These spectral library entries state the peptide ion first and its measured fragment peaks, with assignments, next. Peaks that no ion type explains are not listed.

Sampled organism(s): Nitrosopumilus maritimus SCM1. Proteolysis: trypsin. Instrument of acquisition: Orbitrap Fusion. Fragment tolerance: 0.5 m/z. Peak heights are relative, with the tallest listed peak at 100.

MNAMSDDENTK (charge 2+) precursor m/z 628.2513
129.1 5 y1-H2O+
147.1 5 y1+
218.1 4 a2+
229.1 11 b2-NH3+
246.1 62 b2+
248.2 3 y2+
300.2 11 b3-NH3+
317.1 52 b3+
362.2 8 y3+
491.3 8 y4+
606.3 18 y5+
721.4 14 y6+
790.3 7 y7-H2O+
808.3 100 y7+
921.4 3 y8-H2O+
939.4 53 y8+
940.4 17 y8+ M+1
993.4 4 y9-NH3+
1010.5 58 y9+
1011.5 30 y9+ M+1
1124.5 18 y10+
1125.5 13 y10+ M+1
How sure: confident

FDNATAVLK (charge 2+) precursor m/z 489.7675
129.1 83 y1-H2O+
147.2 49 y1+
235.1 75 a2+
260.2 40 y2+
263.2 52 b2+
531.4 42 y5+
716.5 38 y7+
815.5 23 b8-NH3+
831.5 22 y8+
832.5 100 b8+
833.5 28 b8+ M+1
How sure: confident

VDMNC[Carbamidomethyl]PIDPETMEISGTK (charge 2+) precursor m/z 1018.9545
215.1 9 b2+
305.2 6 y3+
346.1 7 b3+
375.2 6 y4-NH3+
392.3 16 y4+
460.2 20 b4+
489.3 11 y9-H2O++
505.4 9 y5+
603.2 9 b5-NH3+
620.3 28 b5+
621.3 11 b5+ M+1
634.4 9 y6+
709.4 10 y13++
789.4 8 y14++
866.5 10 y8+
977.5 7 y9-H2O+
1092.6 100 y10+
1093.6 65 y10+ M+1
1207.6 31 y11+
1208.6 24 y11+ M+1
1417.7 83 y13+
1418.7 92 y13+ M+1
1577.8 9 y14+
1578.8 10 y14+ M+1
How sure: confident